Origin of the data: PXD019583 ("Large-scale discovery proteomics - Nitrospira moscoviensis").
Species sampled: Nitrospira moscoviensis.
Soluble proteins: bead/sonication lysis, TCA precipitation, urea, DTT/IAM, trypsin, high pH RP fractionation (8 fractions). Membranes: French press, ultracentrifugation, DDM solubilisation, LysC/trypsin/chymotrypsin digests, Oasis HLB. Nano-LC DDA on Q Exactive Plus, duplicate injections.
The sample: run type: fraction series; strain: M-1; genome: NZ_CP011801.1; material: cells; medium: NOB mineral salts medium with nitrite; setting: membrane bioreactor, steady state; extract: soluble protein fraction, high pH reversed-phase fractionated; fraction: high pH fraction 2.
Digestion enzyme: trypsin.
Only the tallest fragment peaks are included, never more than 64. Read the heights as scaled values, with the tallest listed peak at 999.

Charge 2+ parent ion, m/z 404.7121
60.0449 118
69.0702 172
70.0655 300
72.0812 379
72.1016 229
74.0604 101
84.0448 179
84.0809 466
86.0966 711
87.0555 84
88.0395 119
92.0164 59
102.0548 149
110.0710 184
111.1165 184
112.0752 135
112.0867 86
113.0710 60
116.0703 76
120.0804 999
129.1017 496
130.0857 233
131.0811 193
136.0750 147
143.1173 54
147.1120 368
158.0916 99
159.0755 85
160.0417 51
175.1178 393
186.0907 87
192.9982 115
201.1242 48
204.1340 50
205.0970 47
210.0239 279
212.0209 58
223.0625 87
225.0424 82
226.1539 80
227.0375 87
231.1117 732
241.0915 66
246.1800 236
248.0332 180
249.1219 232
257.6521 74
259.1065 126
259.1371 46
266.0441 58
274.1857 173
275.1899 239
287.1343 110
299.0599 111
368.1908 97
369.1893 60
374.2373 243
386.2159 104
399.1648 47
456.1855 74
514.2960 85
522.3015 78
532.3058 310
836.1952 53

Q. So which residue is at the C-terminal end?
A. That is lysine (K).

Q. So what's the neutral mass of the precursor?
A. Evaluating 2 × (m/z − 1.00728) gives 807.410 Da.

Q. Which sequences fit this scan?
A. EFGTGAVK (confidence 0.99)

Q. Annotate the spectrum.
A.
* 147.1120 = y1
* 246.1800 = y2
* 374.2373 = y4
* 532.3058 = y6
* 129.1017 = y1-H2O
* 130.0857 = y1-NH3
* 514.2960 = y6-H2O
* 257.6521 = y6-H2O²⁺
* 259.1065 = b2-H2O
* 102.0548 = a1
* 249.1219 = a2
* 287.1343 = int GTGA
* 72.0812 = immonium V
* 74.0604 = immonium T
* 84.0448 = immonium E-H2O
* 84.0809 = immonium K-NH3
* 120.0804 = immonium F

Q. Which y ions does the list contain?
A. y1, y2, y4 and y6.

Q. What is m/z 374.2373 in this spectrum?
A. It is y4 at m/z 374.2373: the last 4 residues (GAVK), charge 1+.

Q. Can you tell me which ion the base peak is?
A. Peak m/z 120.0804 -> immonium F: the immonium ion of phenylalanine.